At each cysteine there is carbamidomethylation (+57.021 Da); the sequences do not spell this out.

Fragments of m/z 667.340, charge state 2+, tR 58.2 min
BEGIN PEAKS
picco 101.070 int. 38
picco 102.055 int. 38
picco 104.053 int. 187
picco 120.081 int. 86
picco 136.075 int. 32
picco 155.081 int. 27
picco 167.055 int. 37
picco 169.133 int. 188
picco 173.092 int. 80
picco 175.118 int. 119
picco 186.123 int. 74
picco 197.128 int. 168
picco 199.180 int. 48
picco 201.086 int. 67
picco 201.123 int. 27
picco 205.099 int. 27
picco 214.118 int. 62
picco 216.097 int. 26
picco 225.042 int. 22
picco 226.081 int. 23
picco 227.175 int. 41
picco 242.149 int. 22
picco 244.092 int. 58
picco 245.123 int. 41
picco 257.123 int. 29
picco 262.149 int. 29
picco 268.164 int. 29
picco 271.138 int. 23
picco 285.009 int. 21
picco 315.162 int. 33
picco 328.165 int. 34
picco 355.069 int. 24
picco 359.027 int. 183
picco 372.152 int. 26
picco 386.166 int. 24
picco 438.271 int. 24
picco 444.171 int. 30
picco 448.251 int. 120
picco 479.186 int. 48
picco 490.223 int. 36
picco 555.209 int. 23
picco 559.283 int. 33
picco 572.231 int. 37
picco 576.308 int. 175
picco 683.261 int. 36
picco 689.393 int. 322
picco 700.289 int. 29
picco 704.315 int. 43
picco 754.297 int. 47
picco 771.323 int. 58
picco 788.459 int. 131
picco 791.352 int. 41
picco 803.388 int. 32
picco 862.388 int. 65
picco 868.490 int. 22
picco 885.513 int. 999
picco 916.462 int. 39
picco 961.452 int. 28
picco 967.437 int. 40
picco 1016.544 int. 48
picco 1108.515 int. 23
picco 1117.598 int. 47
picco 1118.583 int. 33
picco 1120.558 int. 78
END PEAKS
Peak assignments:
| m/z | ion |
|---|---|
| 175.118 | y1 +R |
| 490.223 | y4 +EAD |
| 704.315 | y6 +VD |
| 803.388 | y7 +V |
| 916.462 | y8 +L |
| 1120.558 | y10 +GF |
| 214.118 | b2 +NV |
| 271.138 | b3 +G |
| 186.123 | a2 |
| 102.055 | Imm-E |
| 120.081 | Imm-F |
Peptide: NVGFLVVDEADR
Confidence: 0.90
Mods: none
Explained intensity: 13%
Cleavages seen: 7 of 11
Order not shown by the fragments: N1-V2, V7-D8, E9-D11
Likely interfering peptide: AENEQQALTMPVIQSVSR [z=3] - b2 201.086, y2 262.149, b4 444.171, y4 448.251, b5 572.231, y5 576.308, y6 689.393, b6 700.289, b7 771.323, y7 788.459, y8 885.513, y9 1016.544, y10 1117.598

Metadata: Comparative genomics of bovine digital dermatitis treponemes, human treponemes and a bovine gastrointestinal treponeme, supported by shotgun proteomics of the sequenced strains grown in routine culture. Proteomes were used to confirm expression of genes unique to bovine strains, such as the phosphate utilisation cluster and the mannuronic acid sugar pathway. Recorded for this sample: material: cell pellet. Protease: trypsin. The instrument was Q Exactive.